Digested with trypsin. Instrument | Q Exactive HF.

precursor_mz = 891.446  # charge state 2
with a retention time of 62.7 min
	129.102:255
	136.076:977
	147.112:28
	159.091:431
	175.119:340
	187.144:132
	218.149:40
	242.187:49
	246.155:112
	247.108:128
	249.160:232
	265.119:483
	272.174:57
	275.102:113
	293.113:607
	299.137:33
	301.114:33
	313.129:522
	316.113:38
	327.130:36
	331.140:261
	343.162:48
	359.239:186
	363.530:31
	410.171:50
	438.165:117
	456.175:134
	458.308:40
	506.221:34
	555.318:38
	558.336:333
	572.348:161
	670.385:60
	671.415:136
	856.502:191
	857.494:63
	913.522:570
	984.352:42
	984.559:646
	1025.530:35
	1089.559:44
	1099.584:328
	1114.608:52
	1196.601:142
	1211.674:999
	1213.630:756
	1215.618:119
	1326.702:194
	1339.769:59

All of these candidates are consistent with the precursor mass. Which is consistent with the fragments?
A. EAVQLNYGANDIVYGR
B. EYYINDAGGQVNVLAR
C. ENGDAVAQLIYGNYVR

Candidate B. b and y ions matched to peaks: 1 for A, 14 for B and 2 for C.

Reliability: 99%
Ions assigned: 136.076 imm. Y | 175.119 y1 | 246.155 y2 | 265.119 a2 | 275.102 b2-H2O | 293.113 b2 | 301.114 int. NDA | 343.162 int. IND | 359.239 y3 | 438.165 b3-H2O | 456.175 b3 | 458.308 y4 | 506.221 int. YIND | 555.318 y5-NH3 | 572.348 y5 | 671.415 y6 | 856.502 y8 | 913.522 y9 | 984.559 y10 | 1099.584 y11 | 1196.601 y12-NH3 | 1213.630 y12 | 1326.702 y13